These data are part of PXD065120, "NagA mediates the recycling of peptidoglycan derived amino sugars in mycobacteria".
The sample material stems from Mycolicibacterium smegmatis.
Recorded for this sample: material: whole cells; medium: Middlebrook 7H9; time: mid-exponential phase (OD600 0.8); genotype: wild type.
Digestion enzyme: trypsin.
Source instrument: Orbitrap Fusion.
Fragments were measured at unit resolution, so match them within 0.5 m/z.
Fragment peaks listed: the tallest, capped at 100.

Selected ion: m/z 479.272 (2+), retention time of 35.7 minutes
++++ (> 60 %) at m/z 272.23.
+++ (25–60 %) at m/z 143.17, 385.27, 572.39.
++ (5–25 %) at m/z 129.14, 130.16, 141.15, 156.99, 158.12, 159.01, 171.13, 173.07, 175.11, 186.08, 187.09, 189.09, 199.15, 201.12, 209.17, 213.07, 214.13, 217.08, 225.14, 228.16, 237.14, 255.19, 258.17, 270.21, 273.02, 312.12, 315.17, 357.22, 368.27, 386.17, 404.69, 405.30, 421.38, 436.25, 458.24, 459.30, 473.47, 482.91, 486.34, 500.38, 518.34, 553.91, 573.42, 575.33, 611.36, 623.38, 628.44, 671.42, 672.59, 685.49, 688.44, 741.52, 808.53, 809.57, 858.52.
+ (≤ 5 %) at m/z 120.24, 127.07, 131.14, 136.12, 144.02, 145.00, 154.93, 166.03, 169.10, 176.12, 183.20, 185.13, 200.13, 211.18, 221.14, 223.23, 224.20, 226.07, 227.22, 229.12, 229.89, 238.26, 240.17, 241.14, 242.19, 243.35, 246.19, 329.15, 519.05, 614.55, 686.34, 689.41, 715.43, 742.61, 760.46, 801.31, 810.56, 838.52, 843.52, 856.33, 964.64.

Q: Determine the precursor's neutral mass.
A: By the relation M = (m/z − 1.00728) × 2, M is 956.529 Da.

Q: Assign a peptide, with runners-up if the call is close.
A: VGIISTDPR, 0.99

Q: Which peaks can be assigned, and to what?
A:
- 175.11: y1
- 272.23: y2
- 575.33: y5
- 688.44: y6
- 858.52: y8
- 270.21: b3
- 158.12: y1-17
- 255.19: y2-17
- 671.42: y6-17
- 129.14: a2
- 242.19: a3
- 672.59: y6-17 iso1
- 689.41: y6 iso1

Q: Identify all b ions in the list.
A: b3.

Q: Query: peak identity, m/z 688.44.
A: Peak at m/z 688.44, assigned y6: the last 6 residues (ISTDPR), charge 1+.

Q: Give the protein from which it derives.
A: Molybdopterin molybdenumtransferase (moeA1, I7GE74), residues 225 to 233.

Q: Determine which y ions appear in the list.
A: y1, y2, y5, y6 and y8.